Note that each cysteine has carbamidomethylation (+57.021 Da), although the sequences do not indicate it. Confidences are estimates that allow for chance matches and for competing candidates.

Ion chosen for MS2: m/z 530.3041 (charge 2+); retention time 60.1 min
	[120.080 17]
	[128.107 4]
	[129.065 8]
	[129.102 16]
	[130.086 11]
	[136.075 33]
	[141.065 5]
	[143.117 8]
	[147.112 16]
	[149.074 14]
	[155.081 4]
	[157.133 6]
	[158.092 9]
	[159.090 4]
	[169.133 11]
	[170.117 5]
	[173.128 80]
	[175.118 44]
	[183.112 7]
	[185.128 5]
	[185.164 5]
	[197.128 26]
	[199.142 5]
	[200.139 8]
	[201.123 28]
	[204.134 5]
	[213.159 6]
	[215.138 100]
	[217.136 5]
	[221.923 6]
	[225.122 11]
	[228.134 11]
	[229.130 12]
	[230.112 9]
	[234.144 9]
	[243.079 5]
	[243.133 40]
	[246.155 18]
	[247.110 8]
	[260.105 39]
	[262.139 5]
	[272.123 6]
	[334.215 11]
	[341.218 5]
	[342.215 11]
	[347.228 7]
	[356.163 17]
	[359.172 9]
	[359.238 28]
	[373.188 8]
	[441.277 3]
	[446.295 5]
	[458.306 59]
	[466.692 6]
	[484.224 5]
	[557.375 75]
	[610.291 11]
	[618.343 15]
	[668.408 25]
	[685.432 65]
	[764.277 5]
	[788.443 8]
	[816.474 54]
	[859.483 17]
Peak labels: 147.11: y1 +K, 234.14: y2 +S, 347.23: y3 +L, 446.30: y4 +V, 618.34: y6 +GD, 788.44: y8 +GI, 859.48: y9 +A, 201.12: b2 +SL, 129.10: y1-H2O, 130.09: y1-NH3, 183.11: b2-H2O, 173.13: a2
ID: SLAGIGDVLSK (confidence 95%)
Mods: none
Elemental formula: C46H82N12O16
Theoretical neutral mass: 1058.5972 Da
Precursor error: -3.3 ppm
Bond coverage: 7 of 10
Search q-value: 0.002
Neutral mass: 1058.594 Da
Order taken from the database: S1-L2, G4-I5, G6-D7
Likely interfering peptide: ELMQVVLAR (2+, m/z 529.80): 175.12: y1, 243.13: b2, 246.16: y2, 359.24: y3, 458.31: y4, 557.38: y5, 685.43: y6, 816.47: y7

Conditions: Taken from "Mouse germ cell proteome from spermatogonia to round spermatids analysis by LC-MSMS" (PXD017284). Organism of origin: Mus musculus. Sample conditions: material: male germ cells; fraction: fraction 3. Digested with trypsin. Peptides were fragmented with HCD and the spectra were recorded on Q Exactive HF.